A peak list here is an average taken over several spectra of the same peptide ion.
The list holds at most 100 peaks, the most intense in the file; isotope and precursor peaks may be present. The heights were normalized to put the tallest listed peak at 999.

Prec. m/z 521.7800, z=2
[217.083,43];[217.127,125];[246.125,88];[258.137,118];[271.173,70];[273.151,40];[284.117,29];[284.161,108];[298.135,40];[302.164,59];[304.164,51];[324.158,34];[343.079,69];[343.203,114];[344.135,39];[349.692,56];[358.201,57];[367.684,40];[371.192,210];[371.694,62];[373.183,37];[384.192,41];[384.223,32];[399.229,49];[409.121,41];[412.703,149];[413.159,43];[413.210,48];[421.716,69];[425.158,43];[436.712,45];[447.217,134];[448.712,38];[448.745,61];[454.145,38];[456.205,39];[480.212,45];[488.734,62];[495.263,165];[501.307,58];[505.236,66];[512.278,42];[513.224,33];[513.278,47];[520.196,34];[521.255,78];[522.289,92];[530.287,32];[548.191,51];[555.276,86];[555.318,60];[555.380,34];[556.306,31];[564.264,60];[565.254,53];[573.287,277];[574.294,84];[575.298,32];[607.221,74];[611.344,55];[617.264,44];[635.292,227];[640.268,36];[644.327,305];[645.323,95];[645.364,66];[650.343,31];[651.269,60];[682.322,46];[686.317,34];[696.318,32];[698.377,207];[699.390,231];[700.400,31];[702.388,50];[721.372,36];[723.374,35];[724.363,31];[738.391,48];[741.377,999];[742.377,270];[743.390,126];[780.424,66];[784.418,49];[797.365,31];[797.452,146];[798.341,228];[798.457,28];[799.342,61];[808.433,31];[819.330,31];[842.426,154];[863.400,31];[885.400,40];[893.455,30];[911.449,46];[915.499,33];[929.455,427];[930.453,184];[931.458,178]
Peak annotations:
y3: 343.20
y5: 573.29
y6: 644.33
y7: 741.38
y7++: 371.19
y8: 842.43
y8++: 421.72
y9: 929.46
b3: 302.16
y5-H2O: 555.28
y7-H2O: 723.37
y7-NH3: 724.36
y8-H2O++: 412.70
y9-H2O: 911.45
b3-H2O: 284.16
b7-H2O: 682.32
internal-PAE: 298.14
y7++ isotope: 371.69
y8-H2O++ isotope: 413.21
y5 isotope: 574.29
y5 2nd isotope: 575.30
y6 isotope: 645.32
y7 isotope: 742.38
y7 2nd isotope: 743.39
y9 isotope: 930.45
y9 2nd isotope: 931.46
Leading candidate: ISTPAETAPR (confident)
Modified residues: none | Elemental formula: C44H75N13O16 | Bonds covered: 6 of 9 | Protein match: Protein SGT1 homolog (SGT1, A0A3L6DPG1) | Protein positions: 260-269 | Species: Zea mays | Residues the ladder does not order: E6-T7, A8-R10

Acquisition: organism=Zea mays. Fragmentation by CID.